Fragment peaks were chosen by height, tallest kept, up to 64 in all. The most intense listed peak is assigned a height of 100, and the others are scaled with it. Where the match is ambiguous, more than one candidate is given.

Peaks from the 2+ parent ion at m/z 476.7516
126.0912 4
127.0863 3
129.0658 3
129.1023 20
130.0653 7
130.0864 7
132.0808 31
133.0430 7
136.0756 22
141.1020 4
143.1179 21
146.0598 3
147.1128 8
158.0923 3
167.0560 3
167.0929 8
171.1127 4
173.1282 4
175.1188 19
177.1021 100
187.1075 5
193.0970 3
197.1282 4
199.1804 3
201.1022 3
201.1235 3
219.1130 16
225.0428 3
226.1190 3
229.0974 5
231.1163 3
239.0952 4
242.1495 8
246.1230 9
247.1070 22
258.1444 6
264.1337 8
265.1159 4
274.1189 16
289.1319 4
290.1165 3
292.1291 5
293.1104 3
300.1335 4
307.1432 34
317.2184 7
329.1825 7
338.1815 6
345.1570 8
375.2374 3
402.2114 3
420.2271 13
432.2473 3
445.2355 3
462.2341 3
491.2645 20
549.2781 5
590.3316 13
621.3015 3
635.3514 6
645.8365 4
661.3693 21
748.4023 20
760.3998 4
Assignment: (+57.02)-FSAVALC(+57.02)K - 85%
Modifications: carbamidomethylation on the N-terminus and carbamidomethylation on C7
Chemical formula: C42H69N11O12S
Monoisotopic mass: 951.4848 Da
Precursor mass error: +4.0 ppm
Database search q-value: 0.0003
Taxon: Homo sapiens
Neutral mass: 951.489 Da
Peak assignments: {"177.1021": "a1", "307.1432": "y2", "661.3693": "y6", "143.1179": "internal-AV-CO", "748.4023": "y7", "129.1023": "y1-H2O", "491.2645": "y4", "274.1189": "b2-H2O", "420.2271": "y3", "590.3316": "y5", "147.1128": "y1", "345.1570": "b3-H2O", "264.1337": "a2", "242.1495": "internal-AVA", "133.0430": "immonium C(cam)", "329.1825": "internal-SAVA", "130.0864": "y1-NH3", "258.1444": "internal-SAV", "292.1291": "b2", "289.1319": "y2-H2O", "171.1127": "internal-AV", "462.2341": "b4", "290.1165": "y2-NH3"}

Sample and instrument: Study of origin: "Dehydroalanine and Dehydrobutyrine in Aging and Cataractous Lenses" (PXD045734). Species sampled: Homo sapiens. Sample conditions: material: lens fiber cells; extract: urea-insoluble fraction; lens region: inner nucleus. The protease here was trypsin. The mass spectrometer used was Q Exactive, with HCD as the fragmentation method.